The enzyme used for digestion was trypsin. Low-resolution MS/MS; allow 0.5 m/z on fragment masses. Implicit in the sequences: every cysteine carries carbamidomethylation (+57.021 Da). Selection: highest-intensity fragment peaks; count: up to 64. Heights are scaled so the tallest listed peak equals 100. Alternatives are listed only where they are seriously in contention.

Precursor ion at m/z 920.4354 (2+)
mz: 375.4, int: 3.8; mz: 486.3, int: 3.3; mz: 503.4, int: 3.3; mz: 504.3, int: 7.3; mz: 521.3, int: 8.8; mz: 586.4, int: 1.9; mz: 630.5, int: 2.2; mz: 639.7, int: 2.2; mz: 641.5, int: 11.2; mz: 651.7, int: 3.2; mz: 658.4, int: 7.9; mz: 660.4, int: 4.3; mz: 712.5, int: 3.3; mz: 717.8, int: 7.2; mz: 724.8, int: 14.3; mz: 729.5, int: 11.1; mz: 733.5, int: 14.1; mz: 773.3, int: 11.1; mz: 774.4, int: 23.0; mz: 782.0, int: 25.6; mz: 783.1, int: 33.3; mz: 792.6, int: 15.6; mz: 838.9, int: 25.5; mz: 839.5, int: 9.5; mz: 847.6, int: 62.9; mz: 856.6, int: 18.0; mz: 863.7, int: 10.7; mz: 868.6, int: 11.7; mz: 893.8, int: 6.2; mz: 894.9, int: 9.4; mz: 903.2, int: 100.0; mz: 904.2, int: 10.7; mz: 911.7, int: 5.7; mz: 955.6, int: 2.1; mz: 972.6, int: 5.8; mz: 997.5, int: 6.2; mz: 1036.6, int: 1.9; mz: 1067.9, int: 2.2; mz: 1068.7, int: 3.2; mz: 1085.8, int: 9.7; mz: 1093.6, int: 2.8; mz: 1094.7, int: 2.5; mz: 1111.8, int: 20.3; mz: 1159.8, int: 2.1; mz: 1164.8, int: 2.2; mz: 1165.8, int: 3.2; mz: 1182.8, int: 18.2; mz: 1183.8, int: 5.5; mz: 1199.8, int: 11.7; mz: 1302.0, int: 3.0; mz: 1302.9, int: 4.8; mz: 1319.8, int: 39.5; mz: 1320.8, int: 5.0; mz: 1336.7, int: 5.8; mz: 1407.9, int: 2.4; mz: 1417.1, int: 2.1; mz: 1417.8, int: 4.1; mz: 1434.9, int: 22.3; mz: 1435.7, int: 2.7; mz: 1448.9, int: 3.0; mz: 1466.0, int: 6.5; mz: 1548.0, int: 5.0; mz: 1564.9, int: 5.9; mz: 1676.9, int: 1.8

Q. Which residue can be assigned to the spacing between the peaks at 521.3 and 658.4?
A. A residue mass of 137.1, that of histidine (H), matches the observed gap of 137.1.

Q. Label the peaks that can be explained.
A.
375.4,y3
486.3,y4-H2O
503.4,b4-H2O
521.3,b4
630.5,a5
641.5,y5 or b5-NH3
658.4,b5
712.5,b6-NH3
729.5,b6
733.5,b12++
773.3,y13-H2O++
782.0,y13++
783.1,b13++
847.6,b14++
863.7,y14++
868.6,y7
911.7,precursor-H2O++
955.6,b8-NH3
972.6,b8
997.5,y8
1068.7,b9-NH3
1085.8,b9
1093.6,y9-H2O
1111.8,y9
1164.8,y10-H2O
1165.8,y10-NH3
1182.8,y10
1183.8,y10 13C
1199.8,b10
1302.9,y11-NH3
1319.8,y11
1320.8,y11 13C
1336.7,b11
1417.8,y12-NH3
1434.9,y12
1435.7,y12 13C
1448.9,b12-NH3
1466.0,b12
1548.0,b13-NH3
1564.9,b13
1676.9,b14-NH3

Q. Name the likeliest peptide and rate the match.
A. NYKDHANELNHEVEK
Estimated probability: 99%

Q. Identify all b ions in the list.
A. b4, b5, b6, b8, b9, b10, b11, b12, b13 and b14.

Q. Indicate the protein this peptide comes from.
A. Uncharacterized protein SAV0968 (SAV0968, Q99VC2), residues 101 to 115.

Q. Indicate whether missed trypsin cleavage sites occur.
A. 1 skipped, after K3.

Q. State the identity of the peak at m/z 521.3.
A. The ion at m/z 521.3 is b4, corresponding to the first 4 residues (NYKD), charge 1+.